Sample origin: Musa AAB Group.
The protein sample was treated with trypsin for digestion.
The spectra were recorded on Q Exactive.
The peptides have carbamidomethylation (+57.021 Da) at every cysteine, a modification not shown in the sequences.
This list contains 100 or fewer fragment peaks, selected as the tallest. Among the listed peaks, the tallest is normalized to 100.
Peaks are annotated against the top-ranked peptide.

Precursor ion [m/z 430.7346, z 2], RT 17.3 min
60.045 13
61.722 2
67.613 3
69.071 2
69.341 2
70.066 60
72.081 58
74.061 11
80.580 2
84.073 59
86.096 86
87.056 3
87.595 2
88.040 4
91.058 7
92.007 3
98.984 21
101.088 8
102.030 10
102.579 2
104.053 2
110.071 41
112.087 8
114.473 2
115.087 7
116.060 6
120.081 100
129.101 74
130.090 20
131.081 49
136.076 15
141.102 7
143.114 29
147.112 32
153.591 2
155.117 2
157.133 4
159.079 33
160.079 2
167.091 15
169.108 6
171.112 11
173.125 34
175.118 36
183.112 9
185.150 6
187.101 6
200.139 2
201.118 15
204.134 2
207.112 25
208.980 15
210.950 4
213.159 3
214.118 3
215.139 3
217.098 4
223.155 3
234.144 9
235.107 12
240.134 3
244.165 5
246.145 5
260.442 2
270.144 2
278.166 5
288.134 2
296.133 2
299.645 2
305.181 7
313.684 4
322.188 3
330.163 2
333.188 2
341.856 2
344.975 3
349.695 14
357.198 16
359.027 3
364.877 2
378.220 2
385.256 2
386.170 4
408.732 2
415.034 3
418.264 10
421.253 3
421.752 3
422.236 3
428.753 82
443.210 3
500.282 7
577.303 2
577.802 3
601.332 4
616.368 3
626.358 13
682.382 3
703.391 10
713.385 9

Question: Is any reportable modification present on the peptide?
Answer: No reportable modification.

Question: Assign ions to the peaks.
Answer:
147.112,y1 +K
234.144,y2 +S
305.181,y3 +A
418.264,y4 +L
278.166,y5(2+) +H
626.358,y6 +A
313.684,y6(2+)
713.385,y7 +S
357.198,y7(2+)
235.107,b2 +FS
443.210,b4 +AH
129.101,y1-H2O
217.098,b2-H2O
288.134,b3-H2O
207.112,a2
296.133,internal SAH
322.188,internal AHL
60.045,imm(S)
86.096,imm(L/I)
110.071,imm(H)
120.081,imm(F)

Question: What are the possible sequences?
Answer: FSAHLASK [99%]

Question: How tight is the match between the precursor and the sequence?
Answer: m/z (calc) = 430.7349; error = -0.6 ppm.

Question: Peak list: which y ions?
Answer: y1, y2, y3, y4, y5, y6 and y7.